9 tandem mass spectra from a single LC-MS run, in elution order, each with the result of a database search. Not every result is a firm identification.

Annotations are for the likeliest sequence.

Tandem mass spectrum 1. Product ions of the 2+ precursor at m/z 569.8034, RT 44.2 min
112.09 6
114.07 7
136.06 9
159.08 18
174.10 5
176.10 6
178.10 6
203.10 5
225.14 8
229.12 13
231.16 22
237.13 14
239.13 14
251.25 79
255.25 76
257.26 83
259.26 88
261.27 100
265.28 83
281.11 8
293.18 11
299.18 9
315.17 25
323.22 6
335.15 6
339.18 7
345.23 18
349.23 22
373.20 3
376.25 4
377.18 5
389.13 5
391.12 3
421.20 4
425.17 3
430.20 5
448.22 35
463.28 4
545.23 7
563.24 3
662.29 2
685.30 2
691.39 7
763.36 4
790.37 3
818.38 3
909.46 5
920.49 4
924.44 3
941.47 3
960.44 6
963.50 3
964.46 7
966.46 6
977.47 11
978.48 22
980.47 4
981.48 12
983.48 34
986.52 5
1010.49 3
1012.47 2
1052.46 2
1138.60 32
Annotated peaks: 448.22 = y4, 563.24 = y5 +D, 763.36 = y7 +SI, 376.25 = b1 +[TMTpro]-A, 463.28 = b2 +S, 691.39 = b4 +ID, 430.20 = y4-H2O, 545.23 = y5-H2O, 1138.60 = prec
Best match: [TMTpro]-ASIDTGDR (weak)

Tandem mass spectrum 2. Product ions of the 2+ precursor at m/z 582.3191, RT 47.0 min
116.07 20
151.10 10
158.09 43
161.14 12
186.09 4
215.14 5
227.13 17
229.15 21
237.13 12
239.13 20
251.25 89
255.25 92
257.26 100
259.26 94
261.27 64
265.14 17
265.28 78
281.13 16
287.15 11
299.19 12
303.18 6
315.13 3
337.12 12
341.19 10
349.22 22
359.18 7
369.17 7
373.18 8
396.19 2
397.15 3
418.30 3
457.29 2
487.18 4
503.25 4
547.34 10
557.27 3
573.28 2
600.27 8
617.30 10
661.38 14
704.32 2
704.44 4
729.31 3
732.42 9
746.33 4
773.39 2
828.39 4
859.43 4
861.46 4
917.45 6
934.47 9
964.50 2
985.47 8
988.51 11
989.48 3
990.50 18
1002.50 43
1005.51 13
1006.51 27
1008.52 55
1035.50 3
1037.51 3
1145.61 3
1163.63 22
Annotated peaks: 303.18 = y3 +GAR, 503.25 = y5 +AE, 617.30 = y6 +N, 746.33 = y7 +E, 418.30 = b1 +[TMTpro]-L, 547.34 = b2 +E, 661.38 = b3 +N, 732.42 = b4 +A, 861.46 = b5 +E, 158.09 = y1-NH3, 600.27 = y6-NH3, 729.31 = y7-NH3, 1163.63 = prec
Best match: [TMTpro]-LENAEGAR (moderate)

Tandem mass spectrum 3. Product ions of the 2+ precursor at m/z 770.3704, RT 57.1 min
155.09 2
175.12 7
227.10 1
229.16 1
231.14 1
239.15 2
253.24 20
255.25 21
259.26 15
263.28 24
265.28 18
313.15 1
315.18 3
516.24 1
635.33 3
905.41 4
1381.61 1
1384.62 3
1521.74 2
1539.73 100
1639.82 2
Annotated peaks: 175.12 = y1 +R, 516.24 = y4 +PED, 905.41 = y9, 635.33 = b3 +[TMTpro]-SQD, 1539.73 = prec
Best match: [TMTpro]-SQDAGGFGPEDR (strong)

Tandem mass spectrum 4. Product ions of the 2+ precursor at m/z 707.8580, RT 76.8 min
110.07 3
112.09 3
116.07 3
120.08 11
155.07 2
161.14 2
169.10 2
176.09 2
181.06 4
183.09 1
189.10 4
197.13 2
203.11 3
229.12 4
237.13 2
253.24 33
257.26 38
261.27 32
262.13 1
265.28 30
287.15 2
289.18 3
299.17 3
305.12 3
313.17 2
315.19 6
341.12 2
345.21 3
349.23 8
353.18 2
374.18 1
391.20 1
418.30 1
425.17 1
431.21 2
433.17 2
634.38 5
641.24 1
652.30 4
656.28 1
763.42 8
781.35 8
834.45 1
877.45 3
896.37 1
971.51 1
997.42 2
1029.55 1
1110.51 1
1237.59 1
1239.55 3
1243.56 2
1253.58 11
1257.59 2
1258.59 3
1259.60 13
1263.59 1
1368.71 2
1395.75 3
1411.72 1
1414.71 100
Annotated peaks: 391.20 = y3 +ESR, 652.30 = y5 +NF, 781.35 = y6 +E, 896.37 = y7 +D, 997.42 = y8 +T, 418.30 = b1 +[TMTpro]-L, 634.38 = b3 +TD, 763.42 = b4 +E, 877.45 = b5 +N, 1414.71 = prec, 112.09 = imm. R-NH3, 120.08 = imm. F
Best match: [TMTpro]-LTDENFESR (strong)

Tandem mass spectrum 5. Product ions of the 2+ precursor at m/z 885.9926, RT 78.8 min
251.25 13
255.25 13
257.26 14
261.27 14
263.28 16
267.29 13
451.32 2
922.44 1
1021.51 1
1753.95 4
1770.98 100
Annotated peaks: 451.32 = y1 +K[TMTpro], 922.44 = b6, 1021.51 = b7 +V, 1770.98 = prec
Best match: [TMTpro]-DSTANEVEAVK[TMTpro] (strong)

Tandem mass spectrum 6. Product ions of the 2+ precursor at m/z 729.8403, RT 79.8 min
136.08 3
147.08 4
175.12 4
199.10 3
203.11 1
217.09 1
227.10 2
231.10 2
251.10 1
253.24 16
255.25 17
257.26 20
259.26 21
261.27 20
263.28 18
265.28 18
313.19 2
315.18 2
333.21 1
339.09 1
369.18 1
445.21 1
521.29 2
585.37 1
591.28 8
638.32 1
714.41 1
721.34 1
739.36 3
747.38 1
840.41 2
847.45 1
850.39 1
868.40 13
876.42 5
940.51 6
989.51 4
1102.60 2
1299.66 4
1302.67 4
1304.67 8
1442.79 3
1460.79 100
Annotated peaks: 147.08 = y1 +Q, 591.28 = y5, 638.32 = b3 +[TMTpro]-MDS, 739.36 = b4 +T, 868.40 = b5 +E, 721.34 = b4-H2O, 850.39 = b5-H2O, 840.41 = a5, 136.08 = imm. Y
Best match: [TMTpro]-MDSTEPPYSQ (moderate)

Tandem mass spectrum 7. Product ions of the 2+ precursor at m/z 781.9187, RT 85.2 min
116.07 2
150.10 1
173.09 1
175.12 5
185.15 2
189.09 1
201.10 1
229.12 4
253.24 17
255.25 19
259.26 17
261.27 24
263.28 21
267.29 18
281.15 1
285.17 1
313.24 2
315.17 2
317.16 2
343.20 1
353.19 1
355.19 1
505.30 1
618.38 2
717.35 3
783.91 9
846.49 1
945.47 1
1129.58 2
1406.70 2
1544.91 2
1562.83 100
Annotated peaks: 175.12 = y1 +R, 717.35 = y7, 945.47 = y9 +VE, 1129.58 = y11 +AL, 505.30 = b2 +[TMTpro]-EA, 618.38 = b3 +L, 846.49 = b5 +VE, 1562.83 = prec
Best match: [TMTpro]-EALVEAASESPR (moderate)

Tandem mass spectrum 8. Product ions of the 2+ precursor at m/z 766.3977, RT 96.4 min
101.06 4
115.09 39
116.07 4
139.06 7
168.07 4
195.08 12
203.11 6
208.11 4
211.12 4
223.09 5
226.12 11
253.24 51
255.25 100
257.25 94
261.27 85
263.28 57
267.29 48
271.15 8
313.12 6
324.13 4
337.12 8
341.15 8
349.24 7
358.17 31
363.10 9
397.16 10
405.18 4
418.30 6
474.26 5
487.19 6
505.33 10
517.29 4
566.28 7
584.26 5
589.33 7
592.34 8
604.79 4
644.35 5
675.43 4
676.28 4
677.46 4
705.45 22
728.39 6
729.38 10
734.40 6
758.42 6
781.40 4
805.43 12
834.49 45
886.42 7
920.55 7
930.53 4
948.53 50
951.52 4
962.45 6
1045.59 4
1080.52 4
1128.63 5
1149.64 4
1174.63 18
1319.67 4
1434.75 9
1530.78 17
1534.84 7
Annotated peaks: 358.17 = y3 +PQN, 584.26 = y5 +PE, 418.30 = b1 +[TMTpro]-I, 505.33 = b2 +S, 705.45 = b4 +SL, 834.49 = b5 +E, 948.53 = b6 +N, 1045.59 = b7 +P, 1174.63 = b8 +E, 341.15 = y3-NH3, 930.53 = b6-H2O
Best match: [TMTpro]-ISSLENPEPQN (very strong)

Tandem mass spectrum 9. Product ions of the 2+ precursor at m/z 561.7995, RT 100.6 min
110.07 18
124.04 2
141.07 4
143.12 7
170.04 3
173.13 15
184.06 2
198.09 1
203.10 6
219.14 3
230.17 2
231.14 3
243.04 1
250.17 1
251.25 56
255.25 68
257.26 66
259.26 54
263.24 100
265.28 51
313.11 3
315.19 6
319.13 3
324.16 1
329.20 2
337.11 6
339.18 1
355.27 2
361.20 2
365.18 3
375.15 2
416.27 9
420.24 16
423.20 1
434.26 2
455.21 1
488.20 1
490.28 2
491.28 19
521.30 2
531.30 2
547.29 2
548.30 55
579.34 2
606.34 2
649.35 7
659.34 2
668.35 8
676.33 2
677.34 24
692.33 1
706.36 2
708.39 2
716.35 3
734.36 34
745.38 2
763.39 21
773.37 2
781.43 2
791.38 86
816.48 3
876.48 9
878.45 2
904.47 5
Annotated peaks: 420.24 = b1 +[TMTpro]-D, 491.28 = b2 +A, 548.30 = b3 +G, 677.34 = b4 +E, 734.36 = b5 +G, 791.38 = b6 +G, 904.47 = b7 +L, 659.34 = b4-H2O, 716.35 = b5-H2O, 773.37 = b6-H2O, 763.39 = a6, 876.48 = a7
Best match: [TMTpro]-DAGEGGLSL (very strong)

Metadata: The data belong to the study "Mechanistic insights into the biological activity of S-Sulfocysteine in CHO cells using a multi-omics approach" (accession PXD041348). The analysed material came from Cricetulus griseus. The sample: run type: fraction series; strain: CHO-K1 GS; material: cells; extract: tryptic peptides, high pH reversed-phase fraction; fraction: fraction 1. Protein cleavage by trypsin. Spectra were acquired on timsTOF Pro.